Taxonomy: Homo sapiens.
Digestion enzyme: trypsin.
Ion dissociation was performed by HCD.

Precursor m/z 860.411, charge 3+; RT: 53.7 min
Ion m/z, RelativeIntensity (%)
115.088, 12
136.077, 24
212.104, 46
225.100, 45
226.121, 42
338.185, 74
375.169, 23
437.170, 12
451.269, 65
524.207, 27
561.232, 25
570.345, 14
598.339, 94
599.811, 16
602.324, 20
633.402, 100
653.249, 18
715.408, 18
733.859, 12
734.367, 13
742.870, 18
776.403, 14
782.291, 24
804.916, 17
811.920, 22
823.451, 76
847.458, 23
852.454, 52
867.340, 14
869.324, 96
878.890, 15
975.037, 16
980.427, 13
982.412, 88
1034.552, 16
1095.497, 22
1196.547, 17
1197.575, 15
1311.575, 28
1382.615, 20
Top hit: SHLIFPQPNYADTLLSEESC(cam)EK at M+1 (possible, 45%); or SHLIFPQPN(deam)YADTLLSEESC(cam)EK (possible, 45%)
The 1 Da shift has two readings: isotope or deamidation.
Protein match: Protocadherin gamma-A5 (PCDHGA5, Q9Y5G8); Location: 766-787; Protein's organism: Homo sapiens; Measured neutral mass: 2578.211 Da (M+1 peak)
Labelled peaks under the best match: 136.077 Imm-Y | 225.100 b2 | 338.185 b3 | 375.169 internal PNY | 451.269 b4 | 561.232 internal PNYAD | 570.345 a5 | 598.339 b5 | 733.859 b13-H2O++ | 734.367 b13-H2O++ iso1 | 742.870 b13++ | 823.451 b7 | 1034.552 b9